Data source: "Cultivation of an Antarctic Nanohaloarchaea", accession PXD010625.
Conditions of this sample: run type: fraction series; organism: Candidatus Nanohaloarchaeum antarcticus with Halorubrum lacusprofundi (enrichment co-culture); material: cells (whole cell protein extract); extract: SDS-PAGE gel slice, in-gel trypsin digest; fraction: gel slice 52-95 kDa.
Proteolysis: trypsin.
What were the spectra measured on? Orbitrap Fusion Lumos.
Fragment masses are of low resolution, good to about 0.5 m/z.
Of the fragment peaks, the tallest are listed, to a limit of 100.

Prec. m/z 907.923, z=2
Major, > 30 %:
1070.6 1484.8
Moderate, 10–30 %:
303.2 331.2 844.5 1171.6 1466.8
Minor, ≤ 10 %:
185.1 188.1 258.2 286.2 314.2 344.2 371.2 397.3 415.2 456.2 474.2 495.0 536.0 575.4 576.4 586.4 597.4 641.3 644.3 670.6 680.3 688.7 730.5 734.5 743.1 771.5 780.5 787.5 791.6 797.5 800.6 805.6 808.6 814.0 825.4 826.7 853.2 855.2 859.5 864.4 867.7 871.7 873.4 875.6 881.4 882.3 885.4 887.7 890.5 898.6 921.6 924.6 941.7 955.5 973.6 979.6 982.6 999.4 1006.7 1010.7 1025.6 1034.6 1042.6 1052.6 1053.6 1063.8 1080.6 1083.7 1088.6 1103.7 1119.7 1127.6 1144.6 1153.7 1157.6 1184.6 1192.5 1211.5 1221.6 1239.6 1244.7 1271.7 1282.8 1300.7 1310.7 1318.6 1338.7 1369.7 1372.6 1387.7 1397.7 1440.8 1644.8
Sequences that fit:
1. [Carbamidomethyl]-IC[Carbamidomethyl]PSETPEGPNC[Carbamidomethyl]GLVK (likely, 80%)
Measured neutral mass: 1813.831 Da
Fragment ions: 1484.8 y_14; 1070.6 y_10; 844.5 y_8; 1171.6 y_11; 303.2 a_2; 331.2 b_2; 1466.8 y_14-H2O; 1387.7 y_13; 787.5 y_7; 743.1 y_14^2+; 1053.6 y_10-NH3; 1300.7 y_12; 1239.6 b_11; 1221.6 b_11-H2O; 973.6 y_9; 1644.8 y_15; 1282.8 y_12-H2O; 576.4 y_5; 1052.6 y_10-H2O; 1153.7 y_11-H2O; 644.3 b_5; 586.4 y_11^2+; 955.5 y_9-H2O; 1369.7 y_13-H2O